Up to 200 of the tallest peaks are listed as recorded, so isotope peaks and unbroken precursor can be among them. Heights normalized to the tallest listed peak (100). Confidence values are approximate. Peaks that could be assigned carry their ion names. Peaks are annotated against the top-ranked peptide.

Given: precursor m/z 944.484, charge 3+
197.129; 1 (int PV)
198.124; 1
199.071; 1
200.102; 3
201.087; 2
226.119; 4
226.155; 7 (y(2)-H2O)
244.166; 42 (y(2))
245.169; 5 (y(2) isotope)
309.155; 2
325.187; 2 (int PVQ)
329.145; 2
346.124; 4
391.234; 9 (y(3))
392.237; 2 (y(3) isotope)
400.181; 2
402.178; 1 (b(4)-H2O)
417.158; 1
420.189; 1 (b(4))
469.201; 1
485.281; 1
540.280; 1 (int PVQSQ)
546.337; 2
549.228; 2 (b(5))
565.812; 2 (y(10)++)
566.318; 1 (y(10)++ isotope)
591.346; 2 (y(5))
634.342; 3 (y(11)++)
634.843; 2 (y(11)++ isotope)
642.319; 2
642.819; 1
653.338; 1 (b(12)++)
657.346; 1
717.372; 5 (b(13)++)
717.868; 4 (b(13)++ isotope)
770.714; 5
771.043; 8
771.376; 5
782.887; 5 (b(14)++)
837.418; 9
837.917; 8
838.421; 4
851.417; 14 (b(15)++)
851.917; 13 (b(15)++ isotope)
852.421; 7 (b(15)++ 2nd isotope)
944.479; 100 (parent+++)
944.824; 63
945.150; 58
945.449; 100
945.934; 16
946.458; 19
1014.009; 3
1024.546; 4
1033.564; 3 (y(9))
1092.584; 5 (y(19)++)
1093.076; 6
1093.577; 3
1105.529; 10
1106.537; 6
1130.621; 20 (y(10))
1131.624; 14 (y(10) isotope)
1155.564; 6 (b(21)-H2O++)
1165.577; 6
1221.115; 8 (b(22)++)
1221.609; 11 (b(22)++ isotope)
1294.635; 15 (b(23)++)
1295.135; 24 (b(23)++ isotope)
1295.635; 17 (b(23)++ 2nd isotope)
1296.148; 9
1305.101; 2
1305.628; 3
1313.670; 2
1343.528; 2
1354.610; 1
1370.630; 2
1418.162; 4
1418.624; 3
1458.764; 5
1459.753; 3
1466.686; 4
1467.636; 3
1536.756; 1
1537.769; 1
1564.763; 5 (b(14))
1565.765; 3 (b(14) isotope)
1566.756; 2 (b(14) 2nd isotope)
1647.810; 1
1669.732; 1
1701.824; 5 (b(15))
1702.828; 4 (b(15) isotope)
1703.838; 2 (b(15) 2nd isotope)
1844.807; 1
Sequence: GSFQEVHRPPGLQMHPVQSQSLFPK (strong)
Modified residues: none | Formula: C127H195N37O35S | Calculated monoisotopic mass: 2830.4337 Da | Share of listed intensity explained: 48% | Bonds covered: 11 of 24 | Species: Mus musculus | Neutral mass: 2830.430 Da | Order not fixed by the main ion series: G1-Q4, H7-L12, V17-Q20, S21-L22, P24-K25

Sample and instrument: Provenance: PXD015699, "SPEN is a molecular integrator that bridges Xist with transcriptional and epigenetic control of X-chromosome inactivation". Sample source (organism): Mus musculus. The sample: material: nuclear extract; extract: GFP-trap immunoprecipitate. Digestion of the proteins employed trypsin. Acquisition details: instrument Q Exactive HF-X, fragmentation HCD.